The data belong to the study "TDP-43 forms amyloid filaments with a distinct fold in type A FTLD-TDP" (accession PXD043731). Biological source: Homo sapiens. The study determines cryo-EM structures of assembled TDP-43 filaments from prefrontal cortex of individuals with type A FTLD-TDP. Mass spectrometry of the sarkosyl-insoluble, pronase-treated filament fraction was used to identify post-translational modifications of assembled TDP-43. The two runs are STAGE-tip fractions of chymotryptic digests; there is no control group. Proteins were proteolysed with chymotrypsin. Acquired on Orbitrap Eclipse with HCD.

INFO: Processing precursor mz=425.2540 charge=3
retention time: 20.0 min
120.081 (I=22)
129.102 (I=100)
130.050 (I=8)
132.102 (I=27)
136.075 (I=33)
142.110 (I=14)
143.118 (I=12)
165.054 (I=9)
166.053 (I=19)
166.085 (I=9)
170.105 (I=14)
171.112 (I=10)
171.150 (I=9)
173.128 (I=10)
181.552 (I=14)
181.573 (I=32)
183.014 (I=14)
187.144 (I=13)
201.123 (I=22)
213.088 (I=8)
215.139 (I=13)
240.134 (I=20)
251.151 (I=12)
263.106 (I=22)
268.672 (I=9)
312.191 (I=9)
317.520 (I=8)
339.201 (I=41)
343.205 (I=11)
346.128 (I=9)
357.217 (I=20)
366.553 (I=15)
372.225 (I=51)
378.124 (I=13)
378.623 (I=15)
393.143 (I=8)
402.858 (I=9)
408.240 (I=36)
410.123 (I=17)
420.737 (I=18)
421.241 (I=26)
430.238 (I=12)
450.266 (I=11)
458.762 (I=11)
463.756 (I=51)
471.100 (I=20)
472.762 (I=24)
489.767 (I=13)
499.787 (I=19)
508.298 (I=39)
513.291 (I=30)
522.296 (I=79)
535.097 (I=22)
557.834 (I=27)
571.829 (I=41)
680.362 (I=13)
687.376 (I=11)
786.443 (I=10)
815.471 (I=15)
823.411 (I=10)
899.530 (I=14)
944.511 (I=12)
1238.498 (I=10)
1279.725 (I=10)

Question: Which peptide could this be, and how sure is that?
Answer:
1. SRVSKEKEVVL 99%

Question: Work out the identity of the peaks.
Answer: 132.10: y1+, 343.21: b3+, 430.24: b4+, 687.38: b6+, 815.47: b7+, 408.24: b7++, 944.51: b8+, 472.76: b8++, 522.30: b9++, 571.83: b10++, 463.76: b8-H2O++, 513.29: b9-H2O++

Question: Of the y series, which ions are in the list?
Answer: y1.